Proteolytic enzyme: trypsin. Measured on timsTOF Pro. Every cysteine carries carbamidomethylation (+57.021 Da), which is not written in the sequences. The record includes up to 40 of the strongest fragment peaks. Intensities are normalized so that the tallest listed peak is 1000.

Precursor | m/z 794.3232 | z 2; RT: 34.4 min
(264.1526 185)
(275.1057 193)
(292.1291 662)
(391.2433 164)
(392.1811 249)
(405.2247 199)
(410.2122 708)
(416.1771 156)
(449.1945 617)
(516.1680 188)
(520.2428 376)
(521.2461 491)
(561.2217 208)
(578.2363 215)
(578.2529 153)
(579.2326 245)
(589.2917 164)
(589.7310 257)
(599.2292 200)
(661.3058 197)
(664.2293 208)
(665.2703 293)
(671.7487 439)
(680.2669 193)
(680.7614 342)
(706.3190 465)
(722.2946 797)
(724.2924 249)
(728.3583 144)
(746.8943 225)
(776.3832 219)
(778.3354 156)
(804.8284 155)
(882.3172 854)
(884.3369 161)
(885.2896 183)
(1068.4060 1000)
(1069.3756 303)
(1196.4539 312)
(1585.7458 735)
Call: DIYQWCGSECNR (99%)
Mods: only the fixed ones
Chemical formula: C65H94N20O23S2
Precursor mass error: +4.8 ppm
Explained intensity: 51%
Bonds covered: 8 of 11
Measured neutral mass: 1586.632 Da
Residues the ladder does not order: D1-I2, C10-R12
Explained peaks:
- y3, 449.1945
- y4, 578.2363
- y5, 665.2703
- y6, 722.2946
- y7, 882.3172
- y8, 1068.4060
- y9, 1196.4539
- y10++, 680.2669
- b3, 392.1811
- b4, 520.2428
- b5, 706.3190
- y9-H2O++, 589.7310
- y10-NH3++, 671.7487
- internal YQ, 292.1291